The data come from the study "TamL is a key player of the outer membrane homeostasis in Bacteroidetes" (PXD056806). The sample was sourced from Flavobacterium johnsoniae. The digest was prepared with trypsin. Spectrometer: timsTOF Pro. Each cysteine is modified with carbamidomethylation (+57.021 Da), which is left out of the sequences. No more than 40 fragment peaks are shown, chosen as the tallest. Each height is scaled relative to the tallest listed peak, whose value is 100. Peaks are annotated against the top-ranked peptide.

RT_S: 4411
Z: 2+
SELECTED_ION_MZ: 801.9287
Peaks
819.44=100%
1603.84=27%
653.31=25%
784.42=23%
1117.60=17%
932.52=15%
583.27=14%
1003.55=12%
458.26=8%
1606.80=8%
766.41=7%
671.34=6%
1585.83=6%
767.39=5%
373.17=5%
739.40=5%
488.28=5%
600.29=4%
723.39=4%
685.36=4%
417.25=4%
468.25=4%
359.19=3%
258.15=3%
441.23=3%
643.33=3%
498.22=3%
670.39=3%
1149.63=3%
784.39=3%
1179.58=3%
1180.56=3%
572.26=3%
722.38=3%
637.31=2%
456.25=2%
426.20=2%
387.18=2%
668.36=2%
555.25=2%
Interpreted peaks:
417.25,y(3)
488.28,y(4)
722.38,y(6)
819.44,y(7)
932.52,y(8)
1003.55,y(9)
1117.60,y(10)
258.15,b(3)
373.17,b(4)
600.29,b(6)
671.34,b(7)
784.42,b(8)
468.25,b(5)-H2O
583.27,b(6)-NH3
766.41,b(8)-H2O
767.39,b(8)-NH3
Candidate: VGTDLNAIPSFAIER, 99%
Modified residues: none
Neutral mass: 1601.843 Da
Cleavage: one end was not made by the enzyme
Residues whose order the peaks leave open: V1-T3, S10-F11, I13-R15